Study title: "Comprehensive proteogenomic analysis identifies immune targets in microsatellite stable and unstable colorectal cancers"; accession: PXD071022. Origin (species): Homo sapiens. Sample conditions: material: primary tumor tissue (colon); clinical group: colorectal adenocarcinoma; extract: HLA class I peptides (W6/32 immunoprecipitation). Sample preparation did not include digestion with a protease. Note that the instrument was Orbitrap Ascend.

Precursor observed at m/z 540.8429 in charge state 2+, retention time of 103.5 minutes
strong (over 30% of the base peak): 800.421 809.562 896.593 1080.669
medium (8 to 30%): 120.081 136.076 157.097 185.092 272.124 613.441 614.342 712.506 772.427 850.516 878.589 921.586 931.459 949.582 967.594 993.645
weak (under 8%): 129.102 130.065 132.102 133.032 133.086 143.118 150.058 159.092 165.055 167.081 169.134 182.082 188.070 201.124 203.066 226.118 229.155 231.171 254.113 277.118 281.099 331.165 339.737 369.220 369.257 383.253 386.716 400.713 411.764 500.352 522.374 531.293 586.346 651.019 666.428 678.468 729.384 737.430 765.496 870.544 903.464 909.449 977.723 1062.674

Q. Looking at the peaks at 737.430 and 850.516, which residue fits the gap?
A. The distance between the peaks is 113.086, which fits the residue mass of leucine or isoleucine (L/I), 113.084.

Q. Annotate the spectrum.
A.
132.102,y1+
231.171,y2+
500.352,y4+
613.441,y5+
712.506,y6+
809.562,y7+
896.593,y8+
993.645,y9+
185.092,b2+
272.124,b3+
737.430,b7+
369.220,b7++
850.516,b8+
949.582,b9+
878.589,y8-H2O+
167.081,b2-H2O+
254.113,b3-H2O+
157.097,a2+
921.586,a9+
678.468,internal PVLRLV

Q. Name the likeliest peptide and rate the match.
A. SPSPVLRLVL
Conf.: firm

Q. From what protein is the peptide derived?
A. Eukaryotic translation initiation factor 4 gamma 3 (EIF4G3, O43432), residues 230 to 239.

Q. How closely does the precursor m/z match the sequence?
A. Calculated m/z 540.8424 implies an error of +0.9 ppm.

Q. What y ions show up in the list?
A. y1, y2, y4, y5, y6, y7, y8 and y9.